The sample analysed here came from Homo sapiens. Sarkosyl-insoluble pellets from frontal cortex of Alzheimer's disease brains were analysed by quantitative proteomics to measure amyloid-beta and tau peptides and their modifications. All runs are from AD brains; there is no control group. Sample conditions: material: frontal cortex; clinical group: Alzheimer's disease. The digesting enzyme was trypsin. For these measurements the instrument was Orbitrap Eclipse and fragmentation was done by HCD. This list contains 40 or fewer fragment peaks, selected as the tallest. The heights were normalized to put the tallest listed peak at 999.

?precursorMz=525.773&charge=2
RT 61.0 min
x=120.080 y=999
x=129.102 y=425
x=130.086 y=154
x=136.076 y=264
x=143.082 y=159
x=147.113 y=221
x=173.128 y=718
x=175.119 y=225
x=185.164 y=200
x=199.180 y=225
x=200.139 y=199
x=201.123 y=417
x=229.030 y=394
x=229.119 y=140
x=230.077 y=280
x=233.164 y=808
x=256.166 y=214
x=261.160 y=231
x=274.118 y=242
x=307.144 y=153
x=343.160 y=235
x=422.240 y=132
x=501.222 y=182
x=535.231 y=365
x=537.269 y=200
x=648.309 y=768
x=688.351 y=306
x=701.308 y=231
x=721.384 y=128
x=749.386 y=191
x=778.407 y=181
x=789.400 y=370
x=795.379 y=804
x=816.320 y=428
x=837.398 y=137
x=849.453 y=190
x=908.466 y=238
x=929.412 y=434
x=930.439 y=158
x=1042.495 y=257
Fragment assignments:
175.12: y1
535.23: y4
648.31: y5
795.38: y6
908.47: y7
143.08: b2
256.17: b3
120.08: immonium F
Sequence: AALFLEC(+57.02)AR (high)
Modified residues: carbamidomethylation on C7 | Molecular formula: C46H75N13O13S | Share of listed intensity explained: 30% | Measured neutral mass: 1049.531 Da | Order not fixed by the main ion series: E6-A8